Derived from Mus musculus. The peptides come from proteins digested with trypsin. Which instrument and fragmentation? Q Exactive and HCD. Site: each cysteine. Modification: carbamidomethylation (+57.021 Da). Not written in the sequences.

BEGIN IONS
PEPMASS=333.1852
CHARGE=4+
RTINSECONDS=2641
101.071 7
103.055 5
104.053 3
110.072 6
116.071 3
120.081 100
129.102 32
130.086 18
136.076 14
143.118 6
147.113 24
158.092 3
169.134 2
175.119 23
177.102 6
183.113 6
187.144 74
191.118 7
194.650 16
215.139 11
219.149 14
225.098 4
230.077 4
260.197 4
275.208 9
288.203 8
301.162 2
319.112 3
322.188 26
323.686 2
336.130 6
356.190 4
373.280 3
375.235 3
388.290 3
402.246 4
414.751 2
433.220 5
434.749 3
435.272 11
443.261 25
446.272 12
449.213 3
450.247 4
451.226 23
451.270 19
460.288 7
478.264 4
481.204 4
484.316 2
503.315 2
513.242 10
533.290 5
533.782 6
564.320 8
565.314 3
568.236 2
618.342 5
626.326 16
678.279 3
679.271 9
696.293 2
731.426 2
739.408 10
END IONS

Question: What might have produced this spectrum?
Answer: FVQSHLDDLKK
Est. probability: 99%
Alternative assignments: none

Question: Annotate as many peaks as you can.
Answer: 147.113 y1 +K, 275.208 y2 +K, 388.290 y3 +L, 194.650 y3 2+, 503.315 y4 +D, 618.342 y5 +D, 731.426 y6 +L, 434.749 y7 2+ +H, 478.264 y8 2+ +S, 129.102 y1-H2O, 130.086 y1-NH3, 301.162 y5-NH3 2+, 533.290 y9-H2O 2+, 533.782 y9-NH3 2+, 219.149 a2, 481.204 internal HLDD, 101.071 immonium Q, 110.072 immonium H, 120.081 immonium F